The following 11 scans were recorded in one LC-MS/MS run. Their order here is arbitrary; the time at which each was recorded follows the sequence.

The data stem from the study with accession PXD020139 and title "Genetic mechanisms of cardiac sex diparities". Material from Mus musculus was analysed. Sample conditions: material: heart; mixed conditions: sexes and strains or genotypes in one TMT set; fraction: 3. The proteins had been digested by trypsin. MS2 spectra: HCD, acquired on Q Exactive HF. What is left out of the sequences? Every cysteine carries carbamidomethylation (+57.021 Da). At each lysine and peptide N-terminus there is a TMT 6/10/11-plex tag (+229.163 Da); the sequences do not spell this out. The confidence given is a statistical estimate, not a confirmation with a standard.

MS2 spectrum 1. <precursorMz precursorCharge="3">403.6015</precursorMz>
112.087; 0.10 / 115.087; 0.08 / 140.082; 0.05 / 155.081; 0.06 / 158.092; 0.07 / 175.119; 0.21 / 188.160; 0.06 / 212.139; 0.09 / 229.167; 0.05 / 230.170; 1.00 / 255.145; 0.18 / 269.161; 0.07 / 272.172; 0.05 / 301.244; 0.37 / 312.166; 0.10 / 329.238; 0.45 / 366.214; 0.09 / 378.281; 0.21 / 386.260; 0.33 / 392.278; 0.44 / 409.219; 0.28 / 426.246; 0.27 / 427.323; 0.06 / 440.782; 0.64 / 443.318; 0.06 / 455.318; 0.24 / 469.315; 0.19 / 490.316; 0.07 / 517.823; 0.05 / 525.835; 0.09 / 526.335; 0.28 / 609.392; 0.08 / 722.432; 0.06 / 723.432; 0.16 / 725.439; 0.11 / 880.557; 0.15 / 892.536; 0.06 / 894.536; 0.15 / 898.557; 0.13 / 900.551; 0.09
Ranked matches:
* VPKPGPR, very high
Annotation: {"y1": 175.119, "y2": 272.172, "y4": 426.246, "y6": 880.557, "y6²⁺": 440.782, "b1": 329.238, "b3²⁺": 392.278, "b5²⁺": 469.315, "y1-NH3": 158.092, "y2-NH3": 255.145, "y3-NH3": 312.166, "y4-NH3": 409.219, "a1": 301.244, "internal PG": 155.081, "internal PK-CO": 427.323, "internal PK": 455.318, "internal PKPG": 609.392, "immonium R-NH3": 112.087, "cleaved tag": 230.170}
Elution time: 44.7 minutes

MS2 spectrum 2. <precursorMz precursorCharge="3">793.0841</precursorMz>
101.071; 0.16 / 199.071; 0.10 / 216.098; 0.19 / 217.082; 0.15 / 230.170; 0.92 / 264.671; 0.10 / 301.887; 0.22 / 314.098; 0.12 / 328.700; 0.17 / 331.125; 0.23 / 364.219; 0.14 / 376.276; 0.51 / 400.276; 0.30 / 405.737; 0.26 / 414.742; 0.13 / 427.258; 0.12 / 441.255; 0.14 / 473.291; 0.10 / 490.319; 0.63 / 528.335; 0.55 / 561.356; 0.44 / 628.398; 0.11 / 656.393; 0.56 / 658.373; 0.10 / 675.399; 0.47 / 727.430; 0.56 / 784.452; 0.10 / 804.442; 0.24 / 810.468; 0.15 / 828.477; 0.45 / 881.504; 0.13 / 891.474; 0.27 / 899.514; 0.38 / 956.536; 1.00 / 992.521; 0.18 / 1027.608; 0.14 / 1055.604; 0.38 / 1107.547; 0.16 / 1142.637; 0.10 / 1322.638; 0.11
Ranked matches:
* GIQQATAGVSQDTSENANK, very high
Annotation: {"y1": 376.276, "y2": 490.319, "y3": 561.356, "y4": 675.399, "y5": 804.442, "y6": 891.474, "y7": 992.521, "y8": 1107.547, "y10": 1322.638, "b2": 400.276, "b3": 528.335, "b4": 656.393, "b5": 727.430, "b6": 828.477, "b7": 899.514, "b8": 956.536, "b9": 1055.604, "b10": 1142.637, "y2-NH3": 473.291, "y4-NH3": 658.373, "b6-H2O": 810.468, "b7-H2O": 881.504, "a4": 628.398, "a9": 1027.608, "internal DT-H2O": 199.071, "internal SQ": 216.098, "internal DT": 217.082, "internal SQD": 331.125, "immonium Q": 101.071, "cleaved tag": 230.170}
Elution time: 70.1 minutes

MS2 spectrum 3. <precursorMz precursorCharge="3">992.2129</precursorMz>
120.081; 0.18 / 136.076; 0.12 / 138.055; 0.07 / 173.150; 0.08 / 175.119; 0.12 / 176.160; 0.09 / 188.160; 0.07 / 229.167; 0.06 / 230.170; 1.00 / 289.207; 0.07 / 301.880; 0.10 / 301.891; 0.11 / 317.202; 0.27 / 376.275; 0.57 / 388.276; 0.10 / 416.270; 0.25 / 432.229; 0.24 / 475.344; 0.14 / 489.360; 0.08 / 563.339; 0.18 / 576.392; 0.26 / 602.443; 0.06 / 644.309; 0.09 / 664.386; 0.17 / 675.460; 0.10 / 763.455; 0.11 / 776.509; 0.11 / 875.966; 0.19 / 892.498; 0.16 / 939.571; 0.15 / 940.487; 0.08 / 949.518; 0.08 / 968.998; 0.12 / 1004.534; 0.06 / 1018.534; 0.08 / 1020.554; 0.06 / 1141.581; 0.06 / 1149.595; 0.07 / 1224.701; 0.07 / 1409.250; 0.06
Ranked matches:
* SVFTVEGAEKEDEGVYTVTVK, very high
Annotation: {"y1": 376.275, "y2": 475.344, "y3": 576.392, "y4": 675.460, "y5": 776.509, "y6": 939.571, "y9": 1224.701, "b1": 317.202, "b2": 416.270, "b3": 563.339, "b4": 664.386, "b5": 763.455, "b6": 892.498, "b7": 949.518, "b8": 1020.554, "b9": 1149.595, "b12²⁺": 875.966, "b13²⁺": 940.487, "b14²⁺": 968.998, "b15²⁺": 1018.534, "b17-H2O²⁺": 1141.581, "a1": 289.207, "a2": 388.276, "immonium F": 120.081, "immonium Y": 136.076, "cleaved tag": 230.170}
Elution time: 129.9 minutes

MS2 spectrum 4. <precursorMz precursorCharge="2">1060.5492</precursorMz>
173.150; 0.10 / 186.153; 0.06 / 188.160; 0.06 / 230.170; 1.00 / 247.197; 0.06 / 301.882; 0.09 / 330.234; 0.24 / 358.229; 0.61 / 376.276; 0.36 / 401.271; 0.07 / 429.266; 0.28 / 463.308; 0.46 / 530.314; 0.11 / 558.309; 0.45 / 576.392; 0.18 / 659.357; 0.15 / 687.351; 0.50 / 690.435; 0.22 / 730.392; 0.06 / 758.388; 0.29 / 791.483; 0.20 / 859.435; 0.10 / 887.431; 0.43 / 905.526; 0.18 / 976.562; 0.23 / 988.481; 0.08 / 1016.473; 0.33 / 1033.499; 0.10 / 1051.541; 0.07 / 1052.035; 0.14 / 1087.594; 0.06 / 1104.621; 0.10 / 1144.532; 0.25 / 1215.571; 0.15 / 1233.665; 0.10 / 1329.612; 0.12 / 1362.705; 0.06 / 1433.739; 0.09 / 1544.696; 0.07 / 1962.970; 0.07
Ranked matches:
* QAEEAEEQANTNLSK, very high
Annotation: {"y1": 376.276, "y2": 463.308, "y3": 576.392, "y4": 690.435, "y5": 791.483, "y6": 905.526, "y7": 976.562, "y8": 1104.621, "y9": 1233.665, "y10": 1362.705, "y11": 1433.739, "b1": 358.229, "b2": 429.266, "b3": 558.309, "b4": 687.351, "b5": 758.388, "b6": 887.431, "b7": 1016.473, "b8": 1144.532, "b9": 1215.571, "b10": 1329.612, "b12": 1544.696, "y8-NH3": 1087.594, "a1": 330.234, "a2": 401.271, "a3": 530.314, "a4": 659.357, "a5": 730.392, "a6": 859.435, "a7": 988.481, "p-H2O²⁺": 1051.541, "p-NH3²⁺": 1052.035, "cleaved tag": 230.170}
Elution time: 65.5 minutes

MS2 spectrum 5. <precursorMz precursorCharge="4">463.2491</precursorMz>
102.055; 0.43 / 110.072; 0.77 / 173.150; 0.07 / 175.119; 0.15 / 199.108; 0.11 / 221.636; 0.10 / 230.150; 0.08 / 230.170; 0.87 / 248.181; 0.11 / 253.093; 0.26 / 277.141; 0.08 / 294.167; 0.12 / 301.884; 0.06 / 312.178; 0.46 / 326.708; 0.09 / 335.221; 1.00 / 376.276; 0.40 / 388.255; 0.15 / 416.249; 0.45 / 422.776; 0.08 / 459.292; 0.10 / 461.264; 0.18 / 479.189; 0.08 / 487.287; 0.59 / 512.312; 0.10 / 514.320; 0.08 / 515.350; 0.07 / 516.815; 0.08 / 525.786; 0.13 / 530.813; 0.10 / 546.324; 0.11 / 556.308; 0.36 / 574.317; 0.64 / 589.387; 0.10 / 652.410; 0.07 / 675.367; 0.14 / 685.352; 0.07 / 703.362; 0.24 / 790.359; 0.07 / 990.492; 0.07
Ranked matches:
* WASEPEHDHRK, very high
Annotation: {"y1": 376.276, "y3²⁺": 335.221, "y5²⁺": 461.264, "y6²⁺": 525.786, "b1": 416.249, "b2": 487.287, "b3": 574.317, "b4": 703.362, "y2-NH3": 515.350, "y3-NH3": 652.410, "y3-NH3²⁺": 326.708, "b3-H2O": 556.308, "b4-H2O": 685.352, "a1": 388.255, "a2": 459.292, "a3": 546.324, "a4": 675.367, "internal HD": 253.093, "internal HR": 294.167, "internal PEHD": 479.189, "immonium E": 102.055, "immonium H": 110.072, "cleaved tag": 230.170}
Elution time: 32.4 minutes

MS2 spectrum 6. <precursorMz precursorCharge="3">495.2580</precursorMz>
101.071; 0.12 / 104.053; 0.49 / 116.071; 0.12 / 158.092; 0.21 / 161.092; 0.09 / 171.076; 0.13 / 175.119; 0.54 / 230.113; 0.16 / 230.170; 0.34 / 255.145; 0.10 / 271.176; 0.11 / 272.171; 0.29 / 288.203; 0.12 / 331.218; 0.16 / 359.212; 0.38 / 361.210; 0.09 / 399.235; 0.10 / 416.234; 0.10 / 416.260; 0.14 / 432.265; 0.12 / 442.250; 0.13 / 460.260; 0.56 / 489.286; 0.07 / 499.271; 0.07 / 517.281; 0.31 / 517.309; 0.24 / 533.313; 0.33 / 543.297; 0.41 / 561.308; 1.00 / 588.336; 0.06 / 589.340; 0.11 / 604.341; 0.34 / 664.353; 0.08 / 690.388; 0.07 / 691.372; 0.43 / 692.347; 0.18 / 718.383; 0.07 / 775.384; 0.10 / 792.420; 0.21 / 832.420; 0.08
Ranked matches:
* ETTMTSSTQIR, very high
Annotation: {"y1": 175.119, "y2": 288.203, "y3": 416.260, "y4": 517.309, "y5": 604.341, "y6": 691.372, "y7": 792.420, "b1": 359.212, "b2": 460.260, "b3": 561.308, "b4": 692.347, "y1-NH3": 158.092, "y2-NH3": 271.176, "y3-NH3": 399.235, "b2-H2O": 442.250, "b3-H2O": 543.297, "b5-H2O": 775.384, "a1": 331.218, "a2": 432.265, "a3": 533.313, "a4": 664.353, "internal TQ": 230.113, "immonium Q": 101.071, "immonium M": 104.053, "cleaved tag": 230.170}
Elution time: 50.8 minutes

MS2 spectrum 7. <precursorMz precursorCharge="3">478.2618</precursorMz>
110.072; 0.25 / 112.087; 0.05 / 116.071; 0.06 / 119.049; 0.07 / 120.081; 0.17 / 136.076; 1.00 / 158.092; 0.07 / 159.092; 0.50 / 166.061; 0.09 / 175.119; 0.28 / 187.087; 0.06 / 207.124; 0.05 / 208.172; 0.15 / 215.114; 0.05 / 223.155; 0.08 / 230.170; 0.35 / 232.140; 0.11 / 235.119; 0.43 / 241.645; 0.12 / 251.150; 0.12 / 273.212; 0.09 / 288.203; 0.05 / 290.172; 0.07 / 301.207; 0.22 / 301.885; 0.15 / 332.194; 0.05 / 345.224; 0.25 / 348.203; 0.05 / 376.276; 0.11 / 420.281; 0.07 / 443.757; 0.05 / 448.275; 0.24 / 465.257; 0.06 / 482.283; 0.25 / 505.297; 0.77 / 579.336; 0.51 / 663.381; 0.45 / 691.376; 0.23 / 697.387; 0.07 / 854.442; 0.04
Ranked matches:
* AFGWYPHLGR, very high
Annotation: {"y1": 175.119, "y2": 232.140, "y3": 345.224, "y4": 482.283, "y4²⁺": 241.645, "y5": 579.336, "y5²⁺": 290.172, "b1": 301.207, "b2": 448.275, "b3": 505.297, "b4": 691.376, "b5": 854.442, "y1-NH3": 158.092, "y2-NH3": 215.114, "y4-NH3": 465.257, "a1": 273.212, "a2": 420.281, "a4": 663.381, "internal PH-CO": 207.124, "internal HL-CO": 223.155, "internal PH": 235.119, "internal HL": 251.150, "internal PHL": 348.203, "immonium H": 110.072, "immonium R-NH3": 112.087, "immonium F": 120.081, "immonium Y": 136.076, "immonium W": 159.092, "cleaved tag": 230.170}
Elution time: 102.1 minutes

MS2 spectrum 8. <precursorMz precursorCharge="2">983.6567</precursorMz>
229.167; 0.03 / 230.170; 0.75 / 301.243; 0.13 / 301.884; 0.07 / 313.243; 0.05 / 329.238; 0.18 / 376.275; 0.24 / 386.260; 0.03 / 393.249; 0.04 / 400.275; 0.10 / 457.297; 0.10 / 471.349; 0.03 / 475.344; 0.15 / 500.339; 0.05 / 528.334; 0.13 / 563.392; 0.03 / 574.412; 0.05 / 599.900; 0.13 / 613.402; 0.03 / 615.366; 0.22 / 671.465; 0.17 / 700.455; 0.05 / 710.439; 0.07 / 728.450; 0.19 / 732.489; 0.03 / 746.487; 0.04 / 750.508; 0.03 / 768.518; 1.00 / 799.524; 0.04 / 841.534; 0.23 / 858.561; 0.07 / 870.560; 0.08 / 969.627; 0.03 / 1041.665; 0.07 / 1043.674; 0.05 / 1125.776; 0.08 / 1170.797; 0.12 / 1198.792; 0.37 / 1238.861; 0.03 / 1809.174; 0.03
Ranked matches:
* VAGASLLKPPVVK, very high
Annotation: {"y1": 376.275, "y2": 475.344, "y3": 574.412, "y4": 671.465, "y5": 768.518, "y6": 1125.776, "y6²⁺": 563.392, "y7": 1238.861, "b1": 329.238, "b2": 400.275, "b3": 457.297, "b4": 528.334, "b5": 615.366, "b6": 728.450, "b7": 841.534, "b8": 1198.792, "b8²⁺": 599.900, "b11²⁺": 746.487, "b6-H2O": 710.439, "a1": 301.243, "a4": 500.339, "a6": 700.455, "a8": 1170.797, "internal PPVV": 393.249, "internal LK": 471.349, "cleaved tag": 230.170}
Elution time: 105.4 minutes

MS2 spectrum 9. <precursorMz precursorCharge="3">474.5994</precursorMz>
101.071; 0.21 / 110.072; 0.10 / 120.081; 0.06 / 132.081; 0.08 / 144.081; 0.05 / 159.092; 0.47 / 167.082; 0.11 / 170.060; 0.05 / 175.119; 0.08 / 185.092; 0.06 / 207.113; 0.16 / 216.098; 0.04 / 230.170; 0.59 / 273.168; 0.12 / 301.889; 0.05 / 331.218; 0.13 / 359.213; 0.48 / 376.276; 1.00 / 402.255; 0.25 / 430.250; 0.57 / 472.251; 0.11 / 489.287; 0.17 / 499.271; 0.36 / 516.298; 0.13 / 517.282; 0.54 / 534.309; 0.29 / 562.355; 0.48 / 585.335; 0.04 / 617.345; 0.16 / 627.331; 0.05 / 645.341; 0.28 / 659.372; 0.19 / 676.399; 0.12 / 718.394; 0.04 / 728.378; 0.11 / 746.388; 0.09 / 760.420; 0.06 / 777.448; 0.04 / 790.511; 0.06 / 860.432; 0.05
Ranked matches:
* EASQTNWK, very high
Annotation: {"y1": 376.276, "y2": 562.355, "y3": 676.399, "y4": 777.448, "b1": 359.213, "b2": 430.250, "b3": 517.282, "b4": 645.341, "b5": 746.388, "b6": 860.432, "y2-NH3²⁺": 273.168, "y3-NH3": 659.372, "y4-NH3": 760.420, "b3-H2O": 499.271, "b4-H2O": 627.331, "b5-H2O": 728.378, "a1": 331.218, "a2": 402.255, "a3": 489.287, "a4": 617.345, "a5": 718.394, "internal SQ": 216.098, "immonium Q": 101.071, "immonium W": 159.092, "cleaved tag": 230.170}
Elution time: 60.0 minutes

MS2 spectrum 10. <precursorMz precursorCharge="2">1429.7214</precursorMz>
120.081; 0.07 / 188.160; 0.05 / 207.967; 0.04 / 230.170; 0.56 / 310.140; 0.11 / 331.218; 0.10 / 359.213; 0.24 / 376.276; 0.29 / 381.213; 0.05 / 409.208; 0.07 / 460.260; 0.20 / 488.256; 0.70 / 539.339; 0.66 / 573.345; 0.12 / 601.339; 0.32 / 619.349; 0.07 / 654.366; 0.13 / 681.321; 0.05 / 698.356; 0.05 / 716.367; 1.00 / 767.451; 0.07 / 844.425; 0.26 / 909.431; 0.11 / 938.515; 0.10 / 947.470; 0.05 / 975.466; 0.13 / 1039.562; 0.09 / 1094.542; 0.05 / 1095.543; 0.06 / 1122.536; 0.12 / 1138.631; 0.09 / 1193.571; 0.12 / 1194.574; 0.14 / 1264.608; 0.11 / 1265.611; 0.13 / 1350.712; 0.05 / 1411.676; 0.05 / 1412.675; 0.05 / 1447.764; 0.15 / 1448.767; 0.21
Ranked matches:
* EEIDQMFAAFPPDVTGNLDYK, very high
Annotation: {"y1": 376.276, "y2": 539.339, "y3": 654.366, "y4": 767.451, "y6": 938.515, "y7": 1039.562, "y8": 1138.631, "y10": 1350.712, "y11": 1447.764, "b1": 359.213, "b2": 488.256, "b3": 601.339, "b4": 716.367, "b5": 844.425, "b6": 975.466, "b7": 1122.536, "b8": 1193.571, "b9": 1264.608, "b10": 1411.676, "b4-H2O": 698.356, "a1": 331.218, "a2": 460.260, "a3": 573.345, "a6": 947.470, "a7": 1094.542, "internal PPD": 310.140, "internal PPDV": 409.208, "immonium F": 120.081, "cleaved tag": 230.170, "a7+i": 1095.543, "b8+i": 1194.574, "b9+i": 1265.611, "b10+i": 1412.675, "y11+i": 1448.767}
Elution time: 128.8 minutes

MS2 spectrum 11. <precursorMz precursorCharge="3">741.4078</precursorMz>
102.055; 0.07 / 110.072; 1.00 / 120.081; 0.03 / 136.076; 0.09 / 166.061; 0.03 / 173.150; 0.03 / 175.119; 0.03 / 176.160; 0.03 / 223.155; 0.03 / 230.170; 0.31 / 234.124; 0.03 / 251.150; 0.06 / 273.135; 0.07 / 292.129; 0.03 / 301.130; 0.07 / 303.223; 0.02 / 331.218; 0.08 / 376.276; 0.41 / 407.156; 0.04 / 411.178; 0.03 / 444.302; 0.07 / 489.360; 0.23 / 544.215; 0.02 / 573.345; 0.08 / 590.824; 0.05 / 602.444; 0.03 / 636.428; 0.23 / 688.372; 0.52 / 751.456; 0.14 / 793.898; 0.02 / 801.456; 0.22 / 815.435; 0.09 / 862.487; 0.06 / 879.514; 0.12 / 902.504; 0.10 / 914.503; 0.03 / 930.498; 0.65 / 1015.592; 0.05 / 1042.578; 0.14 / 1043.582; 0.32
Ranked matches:
* TIEDLELHYQDFIK, very high
Annotation: {"y1": 376.276, "y2": 489.360, "y3": 636.428, "y4": 751.456, "y5": 879.514, "y6": 1042.578, "b1": 331.218, "b2": 444.302, "b3": 573.345, "b4": 688.372, "b5": 801.456, "b6": 930.498, "b7": 1043.582, "b8²⁺": 590.824, "b11²⁺": 793.898, "y5-NH3": 862.487, "a1": 303.223, "a6": 902.504, "a7": 1015.592, "internal LH-CO": 223.155, "internal LH": 251.150, "internal HY-CO": 273.135, "internal YQ": 292.129, "internal HY": 301.130, "internal YQD": 407.156, "internal HYQD": 544.215, "immonium E": 102.055, "immonium H": 110.072, "immonium F": 120.081, "immonium Y": 136.076, "cleaved tag": 230.170}
Elution time: 119.1 minutes